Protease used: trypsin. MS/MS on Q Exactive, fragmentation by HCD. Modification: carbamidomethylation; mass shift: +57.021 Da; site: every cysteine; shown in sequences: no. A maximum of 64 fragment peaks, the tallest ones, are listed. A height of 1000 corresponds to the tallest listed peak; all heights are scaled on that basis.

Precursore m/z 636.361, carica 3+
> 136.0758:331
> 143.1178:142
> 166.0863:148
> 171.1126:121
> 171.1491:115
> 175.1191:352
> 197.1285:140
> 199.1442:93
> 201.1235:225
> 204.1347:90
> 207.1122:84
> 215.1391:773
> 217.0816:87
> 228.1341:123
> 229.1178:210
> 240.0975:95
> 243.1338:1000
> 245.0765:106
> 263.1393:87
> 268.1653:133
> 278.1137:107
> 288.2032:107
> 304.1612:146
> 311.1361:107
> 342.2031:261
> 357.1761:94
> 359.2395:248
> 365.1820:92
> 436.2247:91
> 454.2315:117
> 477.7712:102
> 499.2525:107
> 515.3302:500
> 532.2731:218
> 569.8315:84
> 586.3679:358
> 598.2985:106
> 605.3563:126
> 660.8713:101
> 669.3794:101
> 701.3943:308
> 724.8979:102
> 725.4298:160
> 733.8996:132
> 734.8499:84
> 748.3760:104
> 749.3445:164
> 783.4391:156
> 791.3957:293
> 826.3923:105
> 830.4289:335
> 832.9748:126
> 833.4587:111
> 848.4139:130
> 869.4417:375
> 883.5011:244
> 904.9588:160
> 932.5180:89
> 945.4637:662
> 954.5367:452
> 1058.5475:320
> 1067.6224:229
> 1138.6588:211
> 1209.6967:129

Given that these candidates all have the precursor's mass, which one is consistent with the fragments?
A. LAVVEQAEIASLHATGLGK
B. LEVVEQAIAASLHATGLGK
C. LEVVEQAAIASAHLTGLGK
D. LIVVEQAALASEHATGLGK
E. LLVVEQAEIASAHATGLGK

Pick C, LEVVEQAAIASAHLTGLGK. b and y ions that find a matching peak: 5 for A, 14 for B, 16 for C, 1 for D and 1 for E.

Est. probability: 99%
Fragment assignments:
- y2+ +GK, 204.13
- y7+, 725.43
- y9+ +SA, 883.50
- y10+ +A, 954.54
- y10++, 477.77
- y11+ +I, 1067.62
- y12+ +A, 1138.66
- y12++, 569.83
- y13+ +A, 1209.70
- y13++, 605.36
- y14++ +Q, 669.38
- y15++ +E, 733.90
- y16++ +V, 783.44
- y17++ +V, 832.97
- b2+ +LE, 243.13
- b3+ +V, 342.20
- y14-NH3++, 660.87
- y15-H2O++, 724.90
- a2+, 215.14
- int. GLG, 228.13
- int. VEQ, 357.18